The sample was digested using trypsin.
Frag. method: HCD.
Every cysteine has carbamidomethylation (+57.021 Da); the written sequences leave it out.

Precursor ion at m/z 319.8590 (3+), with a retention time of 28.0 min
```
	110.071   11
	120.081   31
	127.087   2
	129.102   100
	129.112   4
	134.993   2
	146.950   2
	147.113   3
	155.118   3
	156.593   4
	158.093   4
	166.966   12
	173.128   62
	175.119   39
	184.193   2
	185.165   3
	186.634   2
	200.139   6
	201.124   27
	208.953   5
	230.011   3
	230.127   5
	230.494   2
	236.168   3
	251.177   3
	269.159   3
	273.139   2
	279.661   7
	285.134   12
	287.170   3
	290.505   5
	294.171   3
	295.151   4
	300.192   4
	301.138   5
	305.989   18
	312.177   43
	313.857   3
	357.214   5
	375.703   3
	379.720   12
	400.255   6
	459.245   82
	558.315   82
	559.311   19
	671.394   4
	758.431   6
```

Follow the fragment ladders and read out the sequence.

The precursor, m/z 319.8590 with charge state 3+, has neutral mass 956.555 Da.

y ladder as read from the C-terminus, with water plus a proton (19.018) as the base:
y1 175.119: +156.101 = R
y2 312.177: +137.058 = H
y3 459.245: +147.068 = F
y4 558.315: +99.070 = V
y5 671.394: +113.079 = L/I
y6 758.431: +87.037 = S
MH+ minus the last y ion: 199.13 = perhaps A + K (order unknown)

b series (read from the N-terminus; start 1.007, a proton):
b2 200.139: +199.132 = perhaps A + K (order unknown)
b3 287.170: +87.031 = S
b4 400.255: +113.085 = L/I

That gives [199.132 Da]SLVFHR; these steps do not settle the rest. L = Leu or Ile.

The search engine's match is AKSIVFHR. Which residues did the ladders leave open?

199.132 Da is AK, whose residues add up to 199.132.
The whole peptide comes to 956.556 Da, against 956.555 measured.

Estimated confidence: firm
Peak annotations:
ion	m/z
Imm-H	110.071
Imm-F	120.081
Imm-R	129.112
y2++	156.593
y1-NH3	158.093
int(SI-CO)	173.128
y1	175.119
b2	200.139
int(SI)	201.124
y3++	230.127
b3-H2O	269.159
y4++	279.661
int(FH)	285.134
b3	287.170
y2-NH3	295.151
int(SIV)	300.192
y2	312.177
prec-H2O+++	313.857
y6++	379.720
b4	400.255
y3	459.245
y4	558.315
y5	671.394
y6	758.431